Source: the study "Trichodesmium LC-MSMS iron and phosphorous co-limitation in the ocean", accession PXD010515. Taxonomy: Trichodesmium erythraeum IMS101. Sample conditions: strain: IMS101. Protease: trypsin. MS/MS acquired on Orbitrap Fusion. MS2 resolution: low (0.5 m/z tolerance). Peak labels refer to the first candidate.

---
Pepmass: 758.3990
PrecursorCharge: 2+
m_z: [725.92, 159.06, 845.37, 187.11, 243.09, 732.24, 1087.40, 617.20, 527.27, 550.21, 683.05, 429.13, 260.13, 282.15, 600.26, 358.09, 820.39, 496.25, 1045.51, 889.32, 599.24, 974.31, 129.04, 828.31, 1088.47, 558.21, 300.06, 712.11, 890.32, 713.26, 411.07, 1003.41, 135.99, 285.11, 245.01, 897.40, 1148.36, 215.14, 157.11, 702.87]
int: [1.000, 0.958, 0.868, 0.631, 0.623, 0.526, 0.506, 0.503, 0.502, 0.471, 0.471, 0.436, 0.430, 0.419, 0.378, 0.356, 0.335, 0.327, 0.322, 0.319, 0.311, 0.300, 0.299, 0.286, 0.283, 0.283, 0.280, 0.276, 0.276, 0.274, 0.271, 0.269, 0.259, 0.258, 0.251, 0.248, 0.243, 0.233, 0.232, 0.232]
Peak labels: y2+ (260.13) | y5+ (617.20) | y6+ (732.24) | y7+ (845.37) | y8+ (974.31) | y9+ (1087.40) | b2+ (187.11) | b3+ (300.06) | b4+ (429.13) | y1-H2O+ (129.04) | y2-NH3+ (243.09) | y5-H2O+ (599.24) | y7-NH3+ (828.31) | b3-H2O+ (282.15) | b4-H2O+ (411.07) | a2+ (159.06) | y9+ 13C (1088.47)
Peptide: SVLELEIDQNDLK [very high]
Mods: none; Molecular formula: C65H110N16O25; Error: +0.4 ppm; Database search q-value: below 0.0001; Source protein: Tetratricopeptide TPR_2 (Tery_0607, Q118M3); Residues: 590-602; Organism: Trichodesmium erythraeum; Precursor neutral mass: 1514.783 Da